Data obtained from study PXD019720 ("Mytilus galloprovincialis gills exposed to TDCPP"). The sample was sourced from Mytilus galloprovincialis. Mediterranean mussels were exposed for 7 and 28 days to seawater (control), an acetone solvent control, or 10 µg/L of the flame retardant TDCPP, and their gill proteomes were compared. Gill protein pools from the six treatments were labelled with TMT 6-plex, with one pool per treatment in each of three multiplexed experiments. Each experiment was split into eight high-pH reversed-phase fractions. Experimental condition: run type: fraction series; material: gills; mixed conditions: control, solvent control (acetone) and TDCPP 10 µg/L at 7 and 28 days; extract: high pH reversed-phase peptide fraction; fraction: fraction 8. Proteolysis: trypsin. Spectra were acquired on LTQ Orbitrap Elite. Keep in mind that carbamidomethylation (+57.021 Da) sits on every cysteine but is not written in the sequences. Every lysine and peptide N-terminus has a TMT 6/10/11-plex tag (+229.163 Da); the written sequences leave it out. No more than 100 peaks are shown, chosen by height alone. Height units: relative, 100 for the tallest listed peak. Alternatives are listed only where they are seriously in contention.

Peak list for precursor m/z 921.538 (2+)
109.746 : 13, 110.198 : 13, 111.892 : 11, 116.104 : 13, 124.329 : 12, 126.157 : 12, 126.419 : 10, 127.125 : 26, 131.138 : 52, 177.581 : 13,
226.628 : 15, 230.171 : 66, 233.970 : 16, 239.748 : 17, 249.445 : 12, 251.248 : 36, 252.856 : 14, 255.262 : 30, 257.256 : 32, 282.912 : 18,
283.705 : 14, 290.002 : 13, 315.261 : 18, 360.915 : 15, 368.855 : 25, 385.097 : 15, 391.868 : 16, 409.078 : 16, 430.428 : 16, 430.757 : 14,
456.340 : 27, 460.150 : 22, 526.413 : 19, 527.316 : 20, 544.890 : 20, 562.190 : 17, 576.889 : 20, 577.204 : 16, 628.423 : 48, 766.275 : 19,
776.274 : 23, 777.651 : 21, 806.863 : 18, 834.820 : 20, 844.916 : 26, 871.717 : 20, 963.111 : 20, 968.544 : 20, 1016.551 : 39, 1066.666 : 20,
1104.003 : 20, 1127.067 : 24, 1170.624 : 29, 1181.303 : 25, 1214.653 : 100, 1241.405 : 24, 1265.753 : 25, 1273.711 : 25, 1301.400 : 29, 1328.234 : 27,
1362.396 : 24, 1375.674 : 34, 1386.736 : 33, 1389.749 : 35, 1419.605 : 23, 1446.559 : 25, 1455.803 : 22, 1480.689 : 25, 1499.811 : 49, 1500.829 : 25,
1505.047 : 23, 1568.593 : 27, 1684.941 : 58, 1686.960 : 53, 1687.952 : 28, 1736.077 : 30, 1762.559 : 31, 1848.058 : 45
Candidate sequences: {"LLATPTPIAGTPTGFR": 0.90}
PTMs: only the fixed ones
Molecular formula: C82[13C]4H141N20[15N]O23
Monoisotopic mass: 1841.0614 Da
Backbone bonds with an ion: 4 of 15
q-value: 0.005
Organism: Mytilus galloprovincialis
Neutral mass: 1841.061 Da
Residues the ladder does not order: A3-T4, P5-T6, P7-R16
Peak annotations: 127.125 = reporter | 131.138 = reporter | 230.171 = intact tag | 315.261 = a1 | 456.340 = b2 | 628.423 = b4 | 1016.551 = y10 | 1214.653 = y12 | 1386.736 = y14 | 1499.811 = y15